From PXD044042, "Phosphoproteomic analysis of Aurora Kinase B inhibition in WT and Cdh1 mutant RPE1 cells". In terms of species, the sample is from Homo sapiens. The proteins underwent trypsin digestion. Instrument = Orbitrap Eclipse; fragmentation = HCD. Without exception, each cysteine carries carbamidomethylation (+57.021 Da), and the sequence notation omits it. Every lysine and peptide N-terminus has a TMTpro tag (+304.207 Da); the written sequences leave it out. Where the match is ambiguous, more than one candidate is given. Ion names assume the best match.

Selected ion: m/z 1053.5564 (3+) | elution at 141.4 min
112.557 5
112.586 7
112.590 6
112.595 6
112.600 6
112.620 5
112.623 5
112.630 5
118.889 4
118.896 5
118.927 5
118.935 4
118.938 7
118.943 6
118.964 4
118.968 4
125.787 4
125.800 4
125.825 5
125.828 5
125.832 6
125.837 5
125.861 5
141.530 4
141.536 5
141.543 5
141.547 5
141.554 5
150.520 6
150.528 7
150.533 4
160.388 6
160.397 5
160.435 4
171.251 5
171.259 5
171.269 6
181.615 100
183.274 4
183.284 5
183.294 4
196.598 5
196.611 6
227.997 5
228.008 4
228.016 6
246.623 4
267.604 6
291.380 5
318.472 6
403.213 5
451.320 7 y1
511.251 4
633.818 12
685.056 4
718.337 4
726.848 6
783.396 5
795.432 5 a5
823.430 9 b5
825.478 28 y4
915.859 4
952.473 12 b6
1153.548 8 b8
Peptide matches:
1. SACSLESNLEGLAGVLEADLPNYK 60%
2. another sequence or form 40%